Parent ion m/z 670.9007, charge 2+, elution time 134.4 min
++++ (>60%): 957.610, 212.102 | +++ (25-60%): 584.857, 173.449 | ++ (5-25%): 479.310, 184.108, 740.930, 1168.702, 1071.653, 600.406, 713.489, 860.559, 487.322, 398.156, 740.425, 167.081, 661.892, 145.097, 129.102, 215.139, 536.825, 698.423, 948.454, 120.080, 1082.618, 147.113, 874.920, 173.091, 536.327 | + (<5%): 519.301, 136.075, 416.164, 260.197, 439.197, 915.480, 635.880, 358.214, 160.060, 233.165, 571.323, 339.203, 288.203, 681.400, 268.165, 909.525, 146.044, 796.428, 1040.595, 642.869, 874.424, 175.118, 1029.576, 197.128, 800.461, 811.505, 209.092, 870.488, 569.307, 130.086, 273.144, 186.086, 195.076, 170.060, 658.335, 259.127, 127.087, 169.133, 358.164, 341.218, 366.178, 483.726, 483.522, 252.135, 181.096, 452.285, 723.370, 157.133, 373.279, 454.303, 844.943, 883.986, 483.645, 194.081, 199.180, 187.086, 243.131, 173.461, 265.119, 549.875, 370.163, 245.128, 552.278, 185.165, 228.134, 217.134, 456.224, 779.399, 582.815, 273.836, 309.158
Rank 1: ATPNPFLLNILK
Confidence: tentative, 50%
Could also be: ATPNPFLLNLLK (tentative, 50%)
Observed mass: 1339.787 Da
Fragment assignments under the best match: [(957.610, "y8"), (212.102, "internal-PN"), (584.857, "y10 2+"), (479.310, "y8 2+"), (184.108, "internal-PN-CO"), (1168.702, "y10"), (1071.653, "y9"), (600.406, "y5"), (713.489, "y6"), (860.559, "y7"), (487.322, "y4"), (661.892, "precursor-H2O 2+"), (145.097, "a2"), (129.102, "y1-H2O"), (536.825, "y9 2+ iso1"), (698.423, "internal-PFLLNI"), (120.080, "imm. F"), (147.113, "y1"), (173.091, "b2"), (536.327, "y9 2+"), (260.197, "y2"), (358.214, "internal-PFL"), (569.307, "internal-PNPFL"), (130.086, "y1-NH3"), (341.218, "internal-LLN"), (366.178, "b4-H2O"), (252.135, "b3-H2O"), (723.370, "b7-H2O"), (373.279, "y3"), (454.303, "internal-LLNI"), (245.128, "internal-PF"), (228.134, "internal-LN"), (217.134, "internal-PF-CO"), (456.224, "internal-PNPF")]

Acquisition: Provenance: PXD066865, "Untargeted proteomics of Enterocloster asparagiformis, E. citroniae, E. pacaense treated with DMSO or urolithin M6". Experimental condition: material: cell lysate; treatment: vehicle (DMSO); time: 4 h. The peptides come from proteins digested with trypsin. Acquisition instrument: Orbitrap Fusion.